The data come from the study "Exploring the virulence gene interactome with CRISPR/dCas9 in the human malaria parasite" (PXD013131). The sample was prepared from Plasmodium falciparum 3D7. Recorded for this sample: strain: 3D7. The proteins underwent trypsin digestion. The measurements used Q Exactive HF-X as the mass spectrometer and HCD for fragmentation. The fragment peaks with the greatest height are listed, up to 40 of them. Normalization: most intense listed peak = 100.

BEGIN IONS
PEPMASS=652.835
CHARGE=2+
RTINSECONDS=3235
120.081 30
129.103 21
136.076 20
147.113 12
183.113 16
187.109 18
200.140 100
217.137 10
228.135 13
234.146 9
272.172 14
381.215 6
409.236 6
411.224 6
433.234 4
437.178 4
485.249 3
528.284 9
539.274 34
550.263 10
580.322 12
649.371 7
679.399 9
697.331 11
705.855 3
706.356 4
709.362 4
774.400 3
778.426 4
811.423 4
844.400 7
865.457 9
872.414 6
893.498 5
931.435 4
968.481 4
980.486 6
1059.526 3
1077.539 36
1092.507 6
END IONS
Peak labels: y1+ +K 147.113; y2+ +S 234.146; y3+ +F 381.215; y4+ +F 528.284; y6+ +HL 778.426; y7+ +S 865.457; y7++ 433.234; y8+ +D 980.486; y9+ +P 1077.539; y9++ 539.274; b2+ +NL 228.135; y1-H2O+ 129.103; y9-H2O+ 1059.526; a2+ 200.140; internal PDSH 437.178; internal SHLF 485.249; internal PDSHL 550.263; internal PDSHLF 697.331; immonium F 120.081
Suggested sequence: NLPDSHLFFSK
P(correct): 99%
Mods: none
Calculated monoisotopic mass: 1303.6561 Da
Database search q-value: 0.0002
Organism: Plasmodium falciparum
Order not shown by the fragments: N1-L2, H6-L7